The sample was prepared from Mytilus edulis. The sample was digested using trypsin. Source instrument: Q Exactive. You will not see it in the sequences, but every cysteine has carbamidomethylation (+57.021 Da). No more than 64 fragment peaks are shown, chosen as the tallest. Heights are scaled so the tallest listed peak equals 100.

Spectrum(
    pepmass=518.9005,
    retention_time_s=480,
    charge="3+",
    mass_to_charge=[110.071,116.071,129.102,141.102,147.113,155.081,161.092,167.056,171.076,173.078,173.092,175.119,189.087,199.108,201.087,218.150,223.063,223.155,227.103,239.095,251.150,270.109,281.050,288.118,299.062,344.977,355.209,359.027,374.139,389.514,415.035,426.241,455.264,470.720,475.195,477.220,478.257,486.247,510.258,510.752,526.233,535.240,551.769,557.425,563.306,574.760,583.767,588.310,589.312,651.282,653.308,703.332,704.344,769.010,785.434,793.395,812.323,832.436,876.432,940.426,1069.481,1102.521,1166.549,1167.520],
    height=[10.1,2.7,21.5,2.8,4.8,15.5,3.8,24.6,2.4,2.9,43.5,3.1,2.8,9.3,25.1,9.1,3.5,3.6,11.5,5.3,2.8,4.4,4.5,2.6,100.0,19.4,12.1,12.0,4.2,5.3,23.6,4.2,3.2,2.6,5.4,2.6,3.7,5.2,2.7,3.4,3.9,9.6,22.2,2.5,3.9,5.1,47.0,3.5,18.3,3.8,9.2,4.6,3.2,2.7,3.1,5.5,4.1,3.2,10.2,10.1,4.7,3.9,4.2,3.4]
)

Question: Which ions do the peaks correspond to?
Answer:
583.767,y10(2+)
173.092,a2
201.087,b2
551.769,y10-CH4SO(2+)
129.102,y1-H2O
355.209,y3
876.432,y8-CH4SO
940.426,y8
110.071,imm. H
535.240,y9(2+)
218.150,y2
793.395,y7
574.760,y10-H2O(2+)
147.113,y1
1069.481,y9
270.109,b3-H2O
374.139,int. PEM(ox)
563.306,y5
526.233,y9-H2O(2+)
470.720,y8(2+)
288.118,b3

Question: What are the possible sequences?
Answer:
1. AESTPEM(ox)TEHAHAK (0.99)